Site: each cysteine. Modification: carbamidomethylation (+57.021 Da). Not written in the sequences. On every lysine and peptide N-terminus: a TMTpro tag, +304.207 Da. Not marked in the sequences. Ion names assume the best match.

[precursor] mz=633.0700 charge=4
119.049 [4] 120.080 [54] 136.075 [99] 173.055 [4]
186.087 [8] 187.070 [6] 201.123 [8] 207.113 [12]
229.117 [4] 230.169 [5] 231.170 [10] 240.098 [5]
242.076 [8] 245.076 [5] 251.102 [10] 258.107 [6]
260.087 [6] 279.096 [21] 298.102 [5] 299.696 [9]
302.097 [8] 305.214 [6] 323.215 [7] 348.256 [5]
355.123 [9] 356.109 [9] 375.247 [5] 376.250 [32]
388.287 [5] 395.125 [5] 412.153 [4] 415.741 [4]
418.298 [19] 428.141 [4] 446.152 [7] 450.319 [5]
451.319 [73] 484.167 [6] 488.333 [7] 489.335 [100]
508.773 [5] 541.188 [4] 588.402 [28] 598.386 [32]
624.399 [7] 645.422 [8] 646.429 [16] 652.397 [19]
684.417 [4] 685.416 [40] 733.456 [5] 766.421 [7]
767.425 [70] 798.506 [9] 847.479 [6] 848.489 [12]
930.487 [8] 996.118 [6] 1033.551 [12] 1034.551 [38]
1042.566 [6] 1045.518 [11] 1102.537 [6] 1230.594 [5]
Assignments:
  451.319 y1
  598.386 y2
  299.696 y2 2+
  685.416 y3
  798.506 y4
  1042.566 y6
  376.250 b1
  489.335 b2
  652.397 b3
  767.425 b4
  930.487 b5
  1045.518 b6
  1102.537 b7
  1230.594 b8
  348.256 a1
  624.399 a3
  173.055 internal DG
  186.087 internal GQ
  201.123 internal LS
  240.098 internal QE-H2O
  245.076 internal DE
  251.102 internal YD-CO
  258.107 internal QE
  279.096 internal YD
  120.080 immonium F
  136.075 immonium Y
  305.214 intact tag
Best hit: ALYDYDGQEQDELSFK - 0.99
PTMs: only the fixed ones; Molecular formula: C101[13C]14H171N21[15N]4O38; Error: -2.3 ppm; Matched intensity: 68%; Organism: Homo sapiens

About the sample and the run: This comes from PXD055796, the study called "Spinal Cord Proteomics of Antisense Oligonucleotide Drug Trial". The specimen is from Homo sapiens. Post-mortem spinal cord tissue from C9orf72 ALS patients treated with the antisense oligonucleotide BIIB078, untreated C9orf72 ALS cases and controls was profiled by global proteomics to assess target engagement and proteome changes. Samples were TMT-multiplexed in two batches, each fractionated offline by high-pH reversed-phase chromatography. The sample: run type: fraction series; material: spinal cord tissue; extract: high-pH reversed-phase peptide fraction; fraction: 57. For digestion, trypsin was used. Fragmentation by HCD; spectra measured on Orbitrap Astral.